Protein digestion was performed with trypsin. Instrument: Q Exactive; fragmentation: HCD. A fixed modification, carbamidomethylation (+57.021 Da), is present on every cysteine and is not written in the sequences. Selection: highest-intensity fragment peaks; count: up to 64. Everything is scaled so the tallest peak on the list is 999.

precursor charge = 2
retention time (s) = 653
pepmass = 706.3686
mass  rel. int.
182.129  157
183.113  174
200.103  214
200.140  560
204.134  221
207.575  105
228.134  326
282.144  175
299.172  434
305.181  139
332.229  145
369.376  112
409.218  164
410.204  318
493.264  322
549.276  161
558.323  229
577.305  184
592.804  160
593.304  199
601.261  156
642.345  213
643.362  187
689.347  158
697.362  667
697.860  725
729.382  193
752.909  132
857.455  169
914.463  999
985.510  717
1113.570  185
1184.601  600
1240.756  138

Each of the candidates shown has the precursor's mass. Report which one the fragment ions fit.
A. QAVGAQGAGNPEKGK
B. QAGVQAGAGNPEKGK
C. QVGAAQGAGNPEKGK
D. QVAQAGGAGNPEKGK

Answer: D, QVAQAGGAGNPEKGK. Looking at matched b and y ions, we get 11 for A, 7 for B, 11 for C and 14 for D.

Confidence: 99%
Peak labels: 200.10 int. AQ; 200.14 a2; 204.13 y2; 228.13 b2; 282.14 b3-NH3; 299.17 b3; 332.23 y3; 409.22 b4-H2O; 410.20 b4-NH3; 493.26 y11²⁺; 558.32 y5; 592.80 y13²⁺; 593.30 y13²⁺ iso1; 642.35 y14²⁺; 697.36 precursor-H2O²⁺; 697.86 precursor-NH3²⁺; 729.38 y7; 857.46 y9; 914.46 y10; 985.51 y11; 1113.57 y12; 1184.60 y13